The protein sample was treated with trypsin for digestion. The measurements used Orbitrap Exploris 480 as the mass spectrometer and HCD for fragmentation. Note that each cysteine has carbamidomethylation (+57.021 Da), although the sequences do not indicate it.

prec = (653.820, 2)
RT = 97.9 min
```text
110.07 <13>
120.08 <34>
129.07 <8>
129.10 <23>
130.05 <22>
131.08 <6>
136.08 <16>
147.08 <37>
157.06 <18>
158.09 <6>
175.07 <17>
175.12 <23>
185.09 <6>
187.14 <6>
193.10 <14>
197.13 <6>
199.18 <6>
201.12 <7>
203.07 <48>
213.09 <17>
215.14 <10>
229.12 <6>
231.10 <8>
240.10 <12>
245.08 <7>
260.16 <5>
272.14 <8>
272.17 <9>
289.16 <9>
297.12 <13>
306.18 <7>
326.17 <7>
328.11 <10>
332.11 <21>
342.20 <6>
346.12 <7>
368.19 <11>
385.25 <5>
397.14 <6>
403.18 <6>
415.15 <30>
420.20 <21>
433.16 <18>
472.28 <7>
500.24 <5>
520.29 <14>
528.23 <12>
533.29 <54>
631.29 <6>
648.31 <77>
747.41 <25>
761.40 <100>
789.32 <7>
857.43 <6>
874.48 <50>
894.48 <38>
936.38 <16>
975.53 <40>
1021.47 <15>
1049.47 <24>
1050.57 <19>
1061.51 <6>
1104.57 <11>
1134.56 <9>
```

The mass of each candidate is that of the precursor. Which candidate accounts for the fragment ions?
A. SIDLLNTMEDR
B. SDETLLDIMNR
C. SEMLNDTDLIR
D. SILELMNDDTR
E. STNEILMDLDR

The answer is B. For the b and y ions, the match counts are 2 for A, 12 for B, 1 for C, 2 for D and 1 for E.

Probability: 99%
Fragment ions: y1-NH3 (158.09), a2 (175.07), y1 (175.12), int(TL-CO) (187.14), int(TL-H2O) (197.13), int(LD-CO) (201.12), b2 (203.07), int(ET-H2O) (213.09), int(TL) (215.14), int(LD) (229.12), int(ET) (231.10), int(DE) (245.08), y2-NH3 (272.14), y2 (289.16), int(DET-H2O) (328.11), b3 (332.11), int(LLD) (342.20), int(DET) (346.12), y3-NH3 (403.18), b4-H2O (415.15), y3 (420.20), b4 (433.16), b5-H2O (528.23), y4 (533.29), y5-NH3 (631.29), y5 (648.31), y6 (761.40), y7 (874.48), y8 (975.53), y9 (1104.57)